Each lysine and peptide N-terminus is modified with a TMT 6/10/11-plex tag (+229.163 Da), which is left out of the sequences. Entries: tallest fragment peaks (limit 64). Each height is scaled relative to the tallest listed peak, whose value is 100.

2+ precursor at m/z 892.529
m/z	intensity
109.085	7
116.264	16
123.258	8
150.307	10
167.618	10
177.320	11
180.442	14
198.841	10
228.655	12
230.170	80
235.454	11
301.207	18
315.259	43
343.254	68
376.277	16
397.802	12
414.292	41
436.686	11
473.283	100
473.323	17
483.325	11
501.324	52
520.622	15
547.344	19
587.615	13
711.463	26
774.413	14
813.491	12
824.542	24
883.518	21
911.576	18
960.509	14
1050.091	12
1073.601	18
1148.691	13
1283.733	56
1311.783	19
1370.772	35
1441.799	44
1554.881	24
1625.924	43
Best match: LASPLLSVSVDGIQR
Confidence: 99%
Molecular formula: C76[13C]4H139N20[15N]O24 | Calculated monoisotopic mass: 1783.0406 Da | Bonds covered: 8 of 14 | Precursor neutral mass: 1783.043 Da | Specificity: one end was not made by the enzyme
Annotated peaks:
109.085	7	unassigned
116.264	16	unassigned
123.258	8	unassigned
150.307	10	unassigned
167.618	10	unassigned
177.320	11	unassigned
180.442	14	unassigned
198.841	10	unassigned
228.655	12	unassigned
230.170	80	intact tag
235.454	11	unassigned
301.207	18	unassigned
315.259	43	a1
343.254	68	b1
376.277	16	unassigned
397.802	12	unassigned
414.292	41	b2
436.686	11	unassigned
473.283	100	y4
473.323	17	a3
483.325	11	unassigned
501.324	52	b3
520.622	15	unassigned
547.344	19	unassigned
587.615	13	unassigned
711.463	26	b5
774.413	14	y7
813.491	12	unassigned
824.542	24	b6
883.518	21	precursor-H2O++
911.576	18	b7
960.509	14	y9
1050.091	12	unassigned
1073.601	18	y10
1148.691	13	unassigned
1283.733	56	y12
1311.783	19	b11
1370.772	35	y13
1441.799	44	y14
1554.881	24	unassigned
1625.924	43	unassigned

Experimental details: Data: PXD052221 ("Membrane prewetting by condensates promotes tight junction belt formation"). Sample from Canis lupus familiaris. Proteins were digested with trypsin. Spectrometer: Orbitrap Fusion Lumos.